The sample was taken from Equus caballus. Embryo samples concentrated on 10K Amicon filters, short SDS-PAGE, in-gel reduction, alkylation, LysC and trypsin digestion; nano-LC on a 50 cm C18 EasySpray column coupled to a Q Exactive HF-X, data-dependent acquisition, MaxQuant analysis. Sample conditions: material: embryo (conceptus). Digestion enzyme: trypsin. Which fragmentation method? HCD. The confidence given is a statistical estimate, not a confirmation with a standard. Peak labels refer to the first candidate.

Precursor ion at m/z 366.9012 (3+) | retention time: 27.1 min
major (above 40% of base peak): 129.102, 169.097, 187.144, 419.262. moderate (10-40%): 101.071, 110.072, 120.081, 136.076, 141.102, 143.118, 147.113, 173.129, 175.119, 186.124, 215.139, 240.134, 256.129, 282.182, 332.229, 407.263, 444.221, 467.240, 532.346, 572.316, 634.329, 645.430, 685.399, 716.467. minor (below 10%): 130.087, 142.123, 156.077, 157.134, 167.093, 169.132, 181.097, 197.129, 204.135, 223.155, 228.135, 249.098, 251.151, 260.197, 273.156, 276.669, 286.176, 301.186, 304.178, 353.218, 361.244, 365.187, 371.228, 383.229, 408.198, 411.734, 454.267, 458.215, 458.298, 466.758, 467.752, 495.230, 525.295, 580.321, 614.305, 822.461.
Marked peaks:
147.113,y1
332.229,y2
419.262,y3
532.346,y4
645.430,y5
716.467,y6
407.263,y7 2+
215.139,b2
286.176,b3
383.229,b4
454.267,b5
129.102,y1-H2O
130.087,y1-NH3
197.129,b2-H2O
187.144,a2
240.134,internal APA
282.182,internal IAP
353.218,internal IAPA
Peptide call: TIAPALISK(+57.02)K
Confidence in the match: 75%
Close rivals: none close
Measured neutral mass: 1097.682 Da